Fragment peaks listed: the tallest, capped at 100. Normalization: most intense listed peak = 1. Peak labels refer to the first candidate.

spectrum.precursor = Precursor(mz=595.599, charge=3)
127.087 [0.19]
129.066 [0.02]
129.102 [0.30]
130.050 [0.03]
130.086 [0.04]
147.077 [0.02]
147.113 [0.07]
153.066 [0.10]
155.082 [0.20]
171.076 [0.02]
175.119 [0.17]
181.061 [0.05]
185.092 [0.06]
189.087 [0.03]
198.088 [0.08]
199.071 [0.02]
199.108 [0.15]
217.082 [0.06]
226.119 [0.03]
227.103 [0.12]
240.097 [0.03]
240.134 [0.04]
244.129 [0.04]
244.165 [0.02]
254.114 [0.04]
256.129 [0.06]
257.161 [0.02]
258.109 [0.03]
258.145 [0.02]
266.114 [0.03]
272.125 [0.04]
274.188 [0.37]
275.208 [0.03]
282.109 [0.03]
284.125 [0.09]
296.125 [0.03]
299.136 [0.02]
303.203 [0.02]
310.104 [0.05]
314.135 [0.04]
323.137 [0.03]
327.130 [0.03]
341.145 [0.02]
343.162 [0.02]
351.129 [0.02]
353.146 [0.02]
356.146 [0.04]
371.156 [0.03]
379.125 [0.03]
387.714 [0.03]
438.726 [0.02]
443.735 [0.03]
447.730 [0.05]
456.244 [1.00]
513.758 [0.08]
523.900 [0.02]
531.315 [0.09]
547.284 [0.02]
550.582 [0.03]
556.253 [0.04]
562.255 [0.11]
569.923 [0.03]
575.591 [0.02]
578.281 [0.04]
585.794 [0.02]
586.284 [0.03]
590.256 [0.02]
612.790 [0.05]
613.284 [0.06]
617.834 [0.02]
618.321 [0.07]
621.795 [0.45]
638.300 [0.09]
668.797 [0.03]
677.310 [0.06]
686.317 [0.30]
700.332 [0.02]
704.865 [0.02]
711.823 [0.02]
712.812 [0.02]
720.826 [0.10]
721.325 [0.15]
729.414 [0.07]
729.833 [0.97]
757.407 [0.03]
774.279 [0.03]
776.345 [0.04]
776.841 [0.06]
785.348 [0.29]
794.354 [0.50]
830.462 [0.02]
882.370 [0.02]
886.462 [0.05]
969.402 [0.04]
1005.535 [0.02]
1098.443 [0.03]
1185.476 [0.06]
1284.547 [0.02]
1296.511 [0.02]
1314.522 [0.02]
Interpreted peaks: 175.12 y1; 274.19 y2; 547.28 y5; 618.32 y6; 387.71 y7 2+; 456.24 y8 2+; 513.76 y9 2+; 578.28 y10 2+; 621.80 y11 2+; 686.32 y12 2+; 729.83 y13 2+; 794.35 y14 2+; 562.26 y15 3+; 198.09 b2; 327.13 b3; 257.16 y2-NH3; 447.73 y8-NH3 2+; 612.79 y11-H2O 2+; 613.28 y11-NH3 2+; 677.31 y12-H2O 2+; 720.83 y13-H2O 2+; 721.33 y13-NH3 2+; 785.35 y14-H2O 2+; 299.14 a3; 189.09 ES-CO internal; 199.07 ES-H2O internal; 199.11 PE-CO internal; 217.08 ES internal; 227.10 PE internal; 296.13 PES-H2O internal; 314.14 PES internal
Proposed sequence: [Carbamyl]-GPESESEDHRASGEVR (99%)
Modified residues: carbamylation on the N-terminus | Chemical formula: C69H109N25O31 | Intensity explained: 64% | Backbone bonds with an ion: 13 of 15 | From protein: DNA-dependent protein kinase catalytic subunit (PRKDC, P78527) | Protein's organism: Homo sapiens | Precursor neutral mass: 1783.775 Da | Stretches of unproven order: S12-E14

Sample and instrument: The analysed material came from Homo sapiens. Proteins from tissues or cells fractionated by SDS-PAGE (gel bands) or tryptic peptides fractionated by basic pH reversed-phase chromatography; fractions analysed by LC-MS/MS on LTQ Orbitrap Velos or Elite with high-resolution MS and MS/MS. Conditions of this sample: clinical group: histologically normal; time: adult; material: natural killer cells; extract: basic reversed-phase peptide fractionation; method: basic reversed-phase fractionation, LTQ Orbitrap Elite; fraction: 07. Enzyme: trypsin. Peptide fragmentation: HCD.